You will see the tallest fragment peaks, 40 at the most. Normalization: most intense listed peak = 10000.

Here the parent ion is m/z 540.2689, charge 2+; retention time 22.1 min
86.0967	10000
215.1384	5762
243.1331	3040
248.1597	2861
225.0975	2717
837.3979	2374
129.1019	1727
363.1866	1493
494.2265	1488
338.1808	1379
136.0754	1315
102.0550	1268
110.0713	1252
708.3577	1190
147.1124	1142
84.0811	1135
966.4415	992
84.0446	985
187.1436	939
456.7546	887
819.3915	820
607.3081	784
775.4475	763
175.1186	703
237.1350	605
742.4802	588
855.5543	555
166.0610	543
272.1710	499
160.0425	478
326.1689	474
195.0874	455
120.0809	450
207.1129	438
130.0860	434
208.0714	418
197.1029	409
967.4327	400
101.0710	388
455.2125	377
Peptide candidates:
#1 LEETLMDTK [99%]
Modified residues: none
Calculated mass: 1078.5216 Da
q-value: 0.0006
Neutral mass: 1078.523 Da
Cleavage: one end was not made by the enzyme
Order not fixed by the main ion series: none
Assignments: imm E-H2O (84.04); imm K-NH3 (84.08); imm L/I (86.10); imm E (102.06); y1-H2O (129.10); y1-NH3 (130.09); y1 (147.11); a2 (215.14); b2 (243.13); y2 (248.16); y3 (363.19); b4-H2O (455.21); y4 (494.23); y5 (607.31); y6 (708.36); y7-H2O (819.39); y7 (837.40); y8 (966.44)

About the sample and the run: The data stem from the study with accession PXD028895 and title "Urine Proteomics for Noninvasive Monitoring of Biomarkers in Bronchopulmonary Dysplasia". Taxonomy: Homo sapiens. The sample: material: urine; time: within 72 hours of birth; extract: MStern Blotting tryptic digest. Enzyme: trypsin. The measurements used Q Exactive as the mass spectrometer and HCD for fragmentation.